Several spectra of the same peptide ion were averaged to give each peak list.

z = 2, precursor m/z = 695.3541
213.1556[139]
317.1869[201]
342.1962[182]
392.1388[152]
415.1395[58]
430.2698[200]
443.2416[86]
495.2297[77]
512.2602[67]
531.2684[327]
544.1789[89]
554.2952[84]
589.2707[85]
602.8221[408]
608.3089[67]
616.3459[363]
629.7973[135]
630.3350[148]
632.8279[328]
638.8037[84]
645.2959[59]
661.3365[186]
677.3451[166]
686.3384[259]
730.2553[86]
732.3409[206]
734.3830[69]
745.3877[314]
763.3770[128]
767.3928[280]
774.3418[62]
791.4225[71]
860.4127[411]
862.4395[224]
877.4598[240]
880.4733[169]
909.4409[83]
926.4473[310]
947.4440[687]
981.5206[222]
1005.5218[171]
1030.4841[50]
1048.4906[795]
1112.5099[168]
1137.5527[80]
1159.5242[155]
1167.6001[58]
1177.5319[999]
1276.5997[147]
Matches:
#1 IVETSDEWIAAR (99%)
Mods: none | Chemical formula: C61H96N16O21 | Theoretical neutral mass: 1388.6936 Da | Bonds covered: 9 of 11
Annotated peaks:
m/z 317.1869: y3
m/z 430.2698: y4
m/z 616.3459: y5
m/z 745.3877: y6
m/z 860.4127: y7
m/z 947.4440: y8
m/z 1048.4906: y9
m/z 1177.5319: y10
m/z 589.2707: y10(2+)
m/z 1276.5997: y11
m/z 638.8037: y11(2+)
m/z 213.1556: b2
m/z 342.1962: b3
m/z 443.2416: b4
m/z 645.2959: b6
m/z 774.3418: b7
m/z 1030.4841: y9-H2O
m/z 1159.5242: y10-H2O
m/z 629.7973: y11-H2O(2+)
m/z 512.2602: b5-H2O
m/z 686.3384: parent-H2O(2+)

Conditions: Sample species: Zea mays. Fragmentation mode: CID.